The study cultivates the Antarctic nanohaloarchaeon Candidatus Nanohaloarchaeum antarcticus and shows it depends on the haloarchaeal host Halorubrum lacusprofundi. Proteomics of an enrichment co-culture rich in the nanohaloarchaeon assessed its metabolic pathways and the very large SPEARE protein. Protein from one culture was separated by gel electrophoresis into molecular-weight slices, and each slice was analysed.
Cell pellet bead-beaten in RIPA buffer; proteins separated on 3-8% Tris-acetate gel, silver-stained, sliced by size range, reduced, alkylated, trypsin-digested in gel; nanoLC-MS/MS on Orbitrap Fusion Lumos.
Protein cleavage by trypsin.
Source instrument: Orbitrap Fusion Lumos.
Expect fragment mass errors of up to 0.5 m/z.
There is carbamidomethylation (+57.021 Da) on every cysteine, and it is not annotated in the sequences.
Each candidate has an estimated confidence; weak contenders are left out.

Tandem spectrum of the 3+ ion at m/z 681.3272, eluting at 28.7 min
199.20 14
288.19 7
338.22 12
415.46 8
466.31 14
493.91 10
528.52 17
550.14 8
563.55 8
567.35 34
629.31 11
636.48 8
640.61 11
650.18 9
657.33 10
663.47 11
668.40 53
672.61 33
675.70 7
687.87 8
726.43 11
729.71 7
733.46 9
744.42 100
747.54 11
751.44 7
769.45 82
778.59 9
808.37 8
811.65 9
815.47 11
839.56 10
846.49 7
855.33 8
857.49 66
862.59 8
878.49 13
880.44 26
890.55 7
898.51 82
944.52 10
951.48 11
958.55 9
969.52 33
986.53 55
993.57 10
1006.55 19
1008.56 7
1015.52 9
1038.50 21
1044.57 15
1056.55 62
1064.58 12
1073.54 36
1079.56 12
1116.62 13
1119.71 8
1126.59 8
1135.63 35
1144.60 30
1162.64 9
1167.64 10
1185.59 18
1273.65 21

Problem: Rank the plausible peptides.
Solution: ERLTEDIESAETTTQYR, 0.99

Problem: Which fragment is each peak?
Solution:
338.22 y2+
466.31 y3+
493.91 b8++
528.52 b9-H2O++ or y9++
567.35 y4+
629.31 b5+
650.18 y11++
668.40 y5+
675.70 prec-H2O+++
687.87 b12++
726.43 b6-H2O+
744.42 b6+
751.44 y6-H2O+
769.45 y6+
839.56 b7-H2O+
857.49 b7+
880.44 y7-H2O+
898.51 y7+
951.48 y8-H2O+
969.52 y8+
986.53 b8+
1038.50 y9-H2O+
1056.55 y9+
1073.54 b9+
1126.59 b10-H2O+
1144.60 b10+
1185.59 y10+
1273.65 b11+

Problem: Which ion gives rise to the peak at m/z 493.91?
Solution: Ion: b8++. m/z: 493.91. Corresponds to the first 8 residues (ERLTEDIE), charge 2+.

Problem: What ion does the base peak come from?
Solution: The ion b6+ accounts for m/z 744.42: the first 6 residues (ERLTED), charge 1+.

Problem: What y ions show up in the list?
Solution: y2, y3, y4, y5, y6, y7, y8, y9, y10 and y11.